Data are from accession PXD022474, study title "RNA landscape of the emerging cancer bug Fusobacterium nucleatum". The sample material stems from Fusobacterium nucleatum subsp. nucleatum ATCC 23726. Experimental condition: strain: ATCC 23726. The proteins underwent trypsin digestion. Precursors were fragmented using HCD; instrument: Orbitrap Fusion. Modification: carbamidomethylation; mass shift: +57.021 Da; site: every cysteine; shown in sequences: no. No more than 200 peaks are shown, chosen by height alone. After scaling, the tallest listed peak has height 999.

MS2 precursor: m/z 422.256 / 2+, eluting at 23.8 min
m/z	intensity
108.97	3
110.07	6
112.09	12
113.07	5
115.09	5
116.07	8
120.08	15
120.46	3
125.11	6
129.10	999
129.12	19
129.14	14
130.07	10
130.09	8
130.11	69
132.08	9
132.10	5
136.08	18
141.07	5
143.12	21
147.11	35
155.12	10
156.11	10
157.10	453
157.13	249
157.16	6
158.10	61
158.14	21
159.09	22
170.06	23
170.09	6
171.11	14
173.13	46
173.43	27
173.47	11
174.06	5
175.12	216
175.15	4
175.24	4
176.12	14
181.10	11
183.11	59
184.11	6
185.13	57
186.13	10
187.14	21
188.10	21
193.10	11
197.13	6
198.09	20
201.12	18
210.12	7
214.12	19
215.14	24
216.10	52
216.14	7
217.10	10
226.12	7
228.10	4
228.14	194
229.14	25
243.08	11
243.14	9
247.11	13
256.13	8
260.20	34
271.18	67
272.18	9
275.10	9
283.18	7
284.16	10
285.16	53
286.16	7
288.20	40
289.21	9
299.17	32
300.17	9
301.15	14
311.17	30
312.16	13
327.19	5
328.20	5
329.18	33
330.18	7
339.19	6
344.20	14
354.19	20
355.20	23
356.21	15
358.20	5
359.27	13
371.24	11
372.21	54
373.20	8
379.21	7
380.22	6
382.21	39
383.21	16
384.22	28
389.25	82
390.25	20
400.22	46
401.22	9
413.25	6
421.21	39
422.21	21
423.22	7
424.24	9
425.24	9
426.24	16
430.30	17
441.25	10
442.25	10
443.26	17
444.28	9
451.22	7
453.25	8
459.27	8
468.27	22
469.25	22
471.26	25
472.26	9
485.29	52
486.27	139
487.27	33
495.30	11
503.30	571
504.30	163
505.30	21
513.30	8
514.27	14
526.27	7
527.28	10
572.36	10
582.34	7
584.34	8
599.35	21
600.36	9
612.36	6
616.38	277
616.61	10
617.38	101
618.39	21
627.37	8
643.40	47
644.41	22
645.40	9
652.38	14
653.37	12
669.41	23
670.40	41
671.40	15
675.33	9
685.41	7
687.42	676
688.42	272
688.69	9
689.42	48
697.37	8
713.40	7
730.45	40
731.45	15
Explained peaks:
175.12: y1 +R
288.20: y2 +L
389.25: y3 +T
503.30: y4 +N
616.38: y5 +I
687.42: y6 +A
157.10: b2 +GV
228.14: b3 +A
271.18: y2-NH3
371.24: y3-H2O
485.29: y4-H2O
486.27: y4-NH3
243.14: y4-H2O²⁺
599.35: y5-NH3
670.40: y6-NH3
210.12: b3-H2O
129.10: a2
413.25: parent-H2O²⁺
143.12: int VA-CO
157.13: int AI-CO
171.11: int VA
185.13: int AI
187.14: int TL-CO
188.10: int NT-CO
197.13: int TL-H2O
198.09: int NT-H2O
215.14: int TL
216.10: int NT
299.17: int AIN
311.17: int INT-H2O
329.18: int INT
400.22: int AINT
112.09: imm(R-NH3)
158.14: int AI-CO 13C
176.12: y1 13C
216.14: int TL 13C
229.14: b3 13C
272.18: y2-NH3 13C
289.21: y2 13C
330.18: int INT 13C
390.25: y3 13C
401.22: int AINT 13C
487.27: y4-NH3 13C
504.30: y4 13C
505.30: y4 13C2
600.36: y5-NH3 13C
617.38: y5 13C
618.39: y5 13C2
671.40: y6-NH3 13C
688.42: y6 13C
689.42: y6 13C2
Best hit: GVAINTLR (almost certain)
Elemental formula: C36H66N12O11 | Monoisotopic mass: 842.4974 Da | Protein: Outer membrane protein, OMP85 family (HMPREF0397_1768, D5REY3) | Taxon: Fusobacterium nucleatum | Neutral mass: 842.497 Da